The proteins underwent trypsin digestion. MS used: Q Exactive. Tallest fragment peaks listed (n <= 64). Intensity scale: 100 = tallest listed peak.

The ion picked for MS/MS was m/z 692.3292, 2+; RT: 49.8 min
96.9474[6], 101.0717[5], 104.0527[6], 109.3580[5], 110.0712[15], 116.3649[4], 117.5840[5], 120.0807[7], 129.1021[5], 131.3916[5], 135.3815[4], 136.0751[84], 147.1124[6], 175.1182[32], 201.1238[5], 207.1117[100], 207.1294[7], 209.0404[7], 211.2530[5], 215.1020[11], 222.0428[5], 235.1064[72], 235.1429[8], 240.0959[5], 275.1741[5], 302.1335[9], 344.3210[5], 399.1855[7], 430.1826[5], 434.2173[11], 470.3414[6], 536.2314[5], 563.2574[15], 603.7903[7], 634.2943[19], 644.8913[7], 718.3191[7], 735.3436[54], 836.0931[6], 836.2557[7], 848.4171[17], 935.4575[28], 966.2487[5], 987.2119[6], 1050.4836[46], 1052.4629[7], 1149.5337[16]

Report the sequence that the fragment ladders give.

A precursor at m/z 692.3292 with charge 2+ means a neutral mass of 1382.644 Da.

y ladder (C-terminus first), start = water + proton (19.018):
y1 175.1182: +156.1004 = R
y3 434.2173: +259.0991 = possibly C(+57.02) + V, or M + Q (order not shown)
y4 563.2574: +129.0401 = E
y5 634.2943: +71.0369 = A
y6 735.3436: +101.0493 = T
y7 848.4171: +113.0735 = L/I
y8 935.4575: +87.0404 = S
y9 1050.4836: +115.0261 = D
MH+ exceeds the last y ion by 333.17, corresponding to possibly F + W (order not shown)

b ladder as read from the N-terminus, with a proton (1.007) as the base:
b2 235.1064: +234.0991 = possibly A + Y, or F + S, or H + P (order not shown)
b 536.2314: +301.1250 = possibly D + W (order not shown)

Given the precursor mass, the b ion at 235.1064 and the y ion at 1050.4836 break bonds that are 99.07 apart: V

These singly charged ions give only part of the sequence: [234.0991]VDSLTAE[259.0991]R. I and L are not distinguished.

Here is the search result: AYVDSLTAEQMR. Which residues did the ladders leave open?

AY accounts for the 234.0991 gap (calc. 234.100).
QM accounts for the 259.0991 gap (calc. 259.099).
Whole peptide: calculated 1382.650 Da, measured 1382.644.

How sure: near certain
Matched peaks: 101.07 Imm-Q; 104.05 Imm-M; 136.08 Imm-Y; 175.12 y1+; 201.12 SL internal; 207.11 a2+; 215.10 VD internal; 235.11 b2+; 302.13 VDS internal; 434.22 y3+; 536.23 b5+; 563.26 y4+; 634.29 y5+; 718.32 y6-NH3+; 735.34 y6+; 848.42 y7+; 935.46 y8+; 1050.48 y9+